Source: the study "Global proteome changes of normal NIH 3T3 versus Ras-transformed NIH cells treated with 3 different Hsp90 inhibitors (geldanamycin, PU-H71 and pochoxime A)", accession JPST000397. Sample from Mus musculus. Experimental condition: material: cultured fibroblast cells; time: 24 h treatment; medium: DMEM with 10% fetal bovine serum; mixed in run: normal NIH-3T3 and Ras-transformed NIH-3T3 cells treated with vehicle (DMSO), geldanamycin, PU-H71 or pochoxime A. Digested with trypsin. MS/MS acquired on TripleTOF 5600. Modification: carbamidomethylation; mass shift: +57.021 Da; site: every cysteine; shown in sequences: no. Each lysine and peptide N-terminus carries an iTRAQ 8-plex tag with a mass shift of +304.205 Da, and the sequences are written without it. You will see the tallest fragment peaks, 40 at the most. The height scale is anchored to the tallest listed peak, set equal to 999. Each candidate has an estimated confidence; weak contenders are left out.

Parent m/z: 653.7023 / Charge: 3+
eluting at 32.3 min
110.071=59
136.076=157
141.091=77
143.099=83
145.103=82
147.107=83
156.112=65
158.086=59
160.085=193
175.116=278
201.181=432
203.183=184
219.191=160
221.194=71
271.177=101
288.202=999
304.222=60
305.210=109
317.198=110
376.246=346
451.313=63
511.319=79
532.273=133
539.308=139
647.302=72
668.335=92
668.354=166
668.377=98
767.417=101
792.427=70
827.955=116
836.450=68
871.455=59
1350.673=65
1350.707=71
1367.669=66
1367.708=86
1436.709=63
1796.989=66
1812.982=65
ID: AYEVLKDEDLR (0.99)
Chemical formula: C73[13C]14H143N21[15N]2O27
Precursor mass error: -4.3 ppm
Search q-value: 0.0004
From protein: DnaJ homolog subfamily C member 10 (Dnajc10, Q9DC23)
Protein positions: 83-93
Taxon: Mus musculus
Stretches of unproven order: L5-K6, E8-D9
Labelled peaks:
| m/z | ion |
|---|---|
| 136.076 | Imm-Y |
| 175.116 | y1 |
| 271.177 | y2-NH3 |
| 288.202 | y2 |
| 305.210 | whole tag |
| 376.246 | b1 |
| 511.319 | a2 |
| 532.273 | y4 |
| 539.308 | b2 |
| 647.302 | y5 |
| 668.354 | b3 |
| 767.417 | b4 |
| 792.427 | y10 2+ |
| 836.450 | b9 2+ |